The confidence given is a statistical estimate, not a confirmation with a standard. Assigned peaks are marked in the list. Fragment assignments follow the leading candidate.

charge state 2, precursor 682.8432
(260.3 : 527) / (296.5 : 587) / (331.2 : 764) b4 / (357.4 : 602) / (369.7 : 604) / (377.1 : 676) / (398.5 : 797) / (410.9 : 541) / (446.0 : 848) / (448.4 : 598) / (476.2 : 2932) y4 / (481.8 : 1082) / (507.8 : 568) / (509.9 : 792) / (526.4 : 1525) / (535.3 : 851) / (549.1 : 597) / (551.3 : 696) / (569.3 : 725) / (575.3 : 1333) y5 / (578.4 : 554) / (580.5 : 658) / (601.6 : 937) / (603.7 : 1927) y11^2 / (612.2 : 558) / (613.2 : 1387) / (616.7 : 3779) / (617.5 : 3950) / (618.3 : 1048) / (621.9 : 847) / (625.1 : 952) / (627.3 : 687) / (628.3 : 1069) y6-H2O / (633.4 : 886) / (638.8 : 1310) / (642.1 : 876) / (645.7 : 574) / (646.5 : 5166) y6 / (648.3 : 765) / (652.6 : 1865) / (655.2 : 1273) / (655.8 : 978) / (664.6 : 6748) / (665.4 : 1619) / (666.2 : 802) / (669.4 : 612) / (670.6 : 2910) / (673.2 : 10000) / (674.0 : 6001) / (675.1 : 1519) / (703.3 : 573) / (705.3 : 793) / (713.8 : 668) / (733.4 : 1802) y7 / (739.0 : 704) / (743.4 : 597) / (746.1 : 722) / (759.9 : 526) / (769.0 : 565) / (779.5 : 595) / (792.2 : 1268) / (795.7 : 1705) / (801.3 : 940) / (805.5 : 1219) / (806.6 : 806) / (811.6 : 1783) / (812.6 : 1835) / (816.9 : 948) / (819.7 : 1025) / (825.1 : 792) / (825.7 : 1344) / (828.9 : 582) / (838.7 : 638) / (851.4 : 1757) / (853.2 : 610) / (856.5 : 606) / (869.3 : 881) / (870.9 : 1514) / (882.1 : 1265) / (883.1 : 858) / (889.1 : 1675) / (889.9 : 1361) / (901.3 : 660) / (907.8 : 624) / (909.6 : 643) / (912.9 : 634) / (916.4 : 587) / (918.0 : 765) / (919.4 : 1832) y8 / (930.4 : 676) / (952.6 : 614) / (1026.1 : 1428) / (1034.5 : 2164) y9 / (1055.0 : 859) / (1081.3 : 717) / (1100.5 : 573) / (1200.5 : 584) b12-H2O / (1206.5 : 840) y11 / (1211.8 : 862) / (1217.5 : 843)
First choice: SATADWSAVSLEK [99%]
Explained intensity: 16%; Backbone bonds with an ion: 7 of 12; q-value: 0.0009; Protein: Iron chelatin ABC transporter, substrate binding protein (fhuD, F9USL7); Precursor neutral mass: 1363.672 Da

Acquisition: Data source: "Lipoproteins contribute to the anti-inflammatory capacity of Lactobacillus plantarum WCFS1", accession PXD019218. The sample is from Lactiplantibacillus plantarum WCFS1. Sample details: strain: WCFS1; material: culture supernatant proteins; medium: chemically defined medium; extract: TCA precipitation, SDS-PAGE gel slices; genotype: lgt deletion mutant; fraction: gel slice 5. Protein digestion was performed with trypsin. The instrument was LTQ Orbitrap, and the fragmentation method was CID. Fragment m/z values are accurate only to about 0.5.